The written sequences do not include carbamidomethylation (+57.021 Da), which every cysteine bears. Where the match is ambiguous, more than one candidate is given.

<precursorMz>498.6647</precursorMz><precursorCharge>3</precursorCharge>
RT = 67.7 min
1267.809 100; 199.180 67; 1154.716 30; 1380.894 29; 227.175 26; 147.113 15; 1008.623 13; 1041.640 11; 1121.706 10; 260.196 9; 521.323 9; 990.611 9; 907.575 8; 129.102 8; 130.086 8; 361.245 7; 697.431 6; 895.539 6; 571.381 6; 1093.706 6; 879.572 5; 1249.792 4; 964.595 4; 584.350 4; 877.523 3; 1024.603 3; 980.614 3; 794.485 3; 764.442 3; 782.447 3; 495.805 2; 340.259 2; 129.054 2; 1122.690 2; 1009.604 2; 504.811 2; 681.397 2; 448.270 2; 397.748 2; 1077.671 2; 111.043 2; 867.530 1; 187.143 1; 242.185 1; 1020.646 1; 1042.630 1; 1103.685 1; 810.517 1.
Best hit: LLLISNRLPITIK
Posterior probability: 0.99
Calculated mass: 1492.9705 Da; Intensity explained: 75%; Protein match: Trehalose-6-phosphate synthase (SMACR_06043, A0A8S8ZHB7); Location: 15-27; Protein's organism: Sordaria macrospora; Measured neutral mass: 1492.972 Da
Interpreted peaks: 147.11 (y1), 260.20 (y2), 361.25 (y3), 571.38 (y5), 1041.64 (y9), 521.32 (y9^2+), 1154.72 (y10), 1267.81 (y11), 1380.89 (y12), 227.18 (b2), 340.26 (b3), 810.52 (b7), 1020.65 (b9), 129.10 (y1-18), 130.09 (y1-17), 242.19 (y2-18), 1249.79 (y11-18), 199.18 (a2)

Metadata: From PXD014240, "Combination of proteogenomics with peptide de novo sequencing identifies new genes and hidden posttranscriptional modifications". The sample comes from Sordaria macrospora. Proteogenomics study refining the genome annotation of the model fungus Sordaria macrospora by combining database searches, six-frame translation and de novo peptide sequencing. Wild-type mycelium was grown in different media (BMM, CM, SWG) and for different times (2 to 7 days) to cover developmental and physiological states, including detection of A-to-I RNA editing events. The sample: strain: R19027 (wild type); genotype: wild type; genome: PRJNA391581; material: mycelium; time: 7 days; medium: BMM liquid medium; method: trypsin digestion, pH 8. enzyme=trypsin.